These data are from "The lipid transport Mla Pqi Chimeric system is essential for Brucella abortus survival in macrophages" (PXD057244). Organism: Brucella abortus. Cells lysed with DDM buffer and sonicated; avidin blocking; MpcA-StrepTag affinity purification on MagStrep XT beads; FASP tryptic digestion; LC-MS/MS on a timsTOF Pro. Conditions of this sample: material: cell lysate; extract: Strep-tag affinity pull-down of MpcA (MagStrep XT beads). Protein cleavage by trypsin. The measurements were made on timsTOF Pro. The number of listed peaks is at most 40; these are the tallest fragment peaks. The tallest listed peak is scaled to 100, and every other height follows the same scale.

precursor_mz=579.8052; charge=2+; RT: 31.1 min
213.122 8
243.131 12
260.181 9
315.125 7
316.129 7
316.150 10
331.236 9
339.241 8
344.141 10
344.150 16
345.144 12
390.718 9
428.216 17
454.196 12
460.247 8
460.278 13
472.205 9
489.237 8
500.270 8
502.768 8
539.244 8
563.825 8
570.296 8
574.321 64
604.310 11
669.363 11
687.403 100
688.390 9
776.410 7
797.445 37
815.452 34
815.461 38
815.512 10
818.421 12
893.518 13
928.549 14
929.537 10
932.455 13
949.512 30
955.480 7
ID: DDLQLNEALK 99%
PTMs: none
Elemental formula: C49H83N13O19
Calculated mass: 1157.5928 Da
Cleavages seen: 6 of 9
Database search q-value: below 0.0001
Protein: Carboxyl-terminal protease (BruAb1_1816, Q57B53)
Protein positions: 412-421
Taxon: Brucella abortus
Stretches of unproven order: A8-K10
Identified fragments:
213.122 8 ?
243.131 12 ?
260.181 9 ?
315.125 7 ?
316.129 7 ?
316.150 10 a3
331.236 9 y3
339.241 8 ?
344.141 10 b3
344.150 16 ?
345.144 12 ?
390.718 9 ?
428.216 17 internal-LNEA
454.196 12 b4-H2O
460.247 8 ?
460.278 13 y4
472.205 9 b4
489.237 8 ?
500.270 8 ?
502.768 8 ?
539.244 8 ?
563.825 8 ?
570.296 8 ?
574.321 64 y5
604.310 11 ?
669.363 11 ?
687.403 100 y6
688.390 9 ?
776.410 7 ?
797.445 37 y7-H2O
815.452 34 ?
815.461 38 y7
815.512 10 ?
818.421 12 ?
893.518 13 ?
928.549 14 y8
929.537 10 ?
932.455 13 ?
949.512 30 ?
955.480 7 ?